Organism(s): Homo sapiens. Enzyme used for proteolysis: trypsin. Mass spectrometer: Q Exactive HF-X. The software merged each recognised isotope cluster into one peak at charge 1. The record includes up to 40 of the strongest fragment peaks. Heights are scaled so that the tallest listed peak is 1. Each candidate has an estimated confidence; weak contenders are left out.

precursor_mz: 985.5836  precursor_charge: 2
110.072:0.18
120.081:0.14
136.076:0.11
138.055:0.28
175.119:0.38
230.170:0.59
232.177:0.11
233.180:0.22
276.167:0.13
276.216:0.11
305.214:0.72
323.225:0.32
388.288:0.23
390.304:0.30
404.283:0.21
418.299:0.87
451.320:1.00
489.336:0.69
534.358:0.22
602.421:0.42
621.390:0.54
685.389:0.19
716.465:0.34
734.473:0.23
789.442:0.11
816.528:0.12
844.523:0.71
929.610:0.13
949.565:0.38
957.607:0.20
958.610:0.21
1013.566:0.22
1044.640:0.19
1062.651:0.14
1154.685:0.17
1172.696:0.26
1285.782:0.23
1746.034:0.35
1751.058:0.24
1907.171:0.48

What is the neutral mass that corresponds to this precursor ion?
The value is 1969.153 Da, the product of (m/z − 1.00728) and 2.

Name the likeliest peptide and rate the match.
(tmtpro)-LALNQISQISM(ox)K(tmtpro) - 99%

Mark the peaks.
305.21: cleaved tag, 390.30: a1+, 418.30: b1+, 451.32: y1+, 489.34: b2+, 534.36: y2-CH4SO+, 602.42: b3+, 621.39: y3-CH4SO+, 685.39: y3+, 716.47: b4+, 734.47: y4-CH4SO+, 816.53: a5+, 844.52: b5+, 929.61: a6+, 949.57: y6-CH4SO+, 957.61: b6+, 958.61: b6+ isotope, 1013.57: y6+, 1044.64: b7+, 1062.65: y7-CH4SO+, 1154.69: b8-H2O+, 1172.70: b8+, 1285.78: b9+